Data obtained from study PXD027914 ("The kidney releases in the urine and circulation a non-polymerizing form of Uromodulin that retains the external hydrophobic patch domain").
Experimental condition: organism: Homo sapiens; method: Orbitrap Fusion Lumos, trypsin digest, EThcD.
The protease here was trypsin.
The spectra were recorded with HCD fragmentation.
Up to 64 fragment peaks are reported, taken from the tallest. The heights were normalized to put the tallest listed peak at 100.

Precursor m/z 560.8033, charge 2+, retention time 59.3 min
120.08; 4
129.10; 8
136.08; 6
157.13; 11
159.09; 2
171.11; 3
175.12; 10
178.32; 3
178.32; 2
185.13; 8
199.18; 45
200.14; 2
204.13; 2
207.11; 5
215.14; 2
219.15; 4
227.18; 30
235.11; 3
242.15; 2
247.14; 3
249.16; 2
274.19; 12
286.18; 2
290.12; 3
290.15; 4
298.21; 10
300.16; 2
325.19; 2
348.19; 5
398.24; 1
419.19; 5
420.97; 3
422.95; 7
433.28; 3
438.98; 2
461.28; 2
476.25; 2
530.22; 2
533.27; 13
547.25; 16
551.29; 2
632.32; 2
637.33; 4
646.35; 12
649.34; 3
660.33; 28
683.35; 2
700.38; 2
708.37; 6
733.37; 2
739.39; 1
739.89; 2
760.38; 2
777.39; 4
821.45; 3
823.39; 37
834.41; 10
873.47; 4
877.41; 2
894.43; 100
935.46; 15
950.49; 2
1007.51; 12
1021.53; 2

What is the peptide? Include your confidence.
LLAYLQEDR
Estimated probability: 0.99

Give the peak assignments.
y1 (175.12), y2 (290.15), y3 (419.19), y4 (547.25), y5 (660.33), y6 (823.39), y7 (894.43), y8 (1007.51), b2 (227.18), b3 (298.21), b4 (461.28), y4-NH3 (530.22), y7-NH3 (877.41), a2 (199.18), a4 (433.28), int AY-CO (207.11), int AY (235.11), int LQ (242.15), int LAY (348.19), immonium Y (136.08)
Probable second peptide in the scan: ALTGMLGSDVR, charge 2, m/z 560.30; its peaks: b2 (185.13), y2 (274.19), b3 (286.18), y4 (476.25), y5 (533.27), y6 (646.35), y7 (777.39), y8 (834.41), y9 (935.46)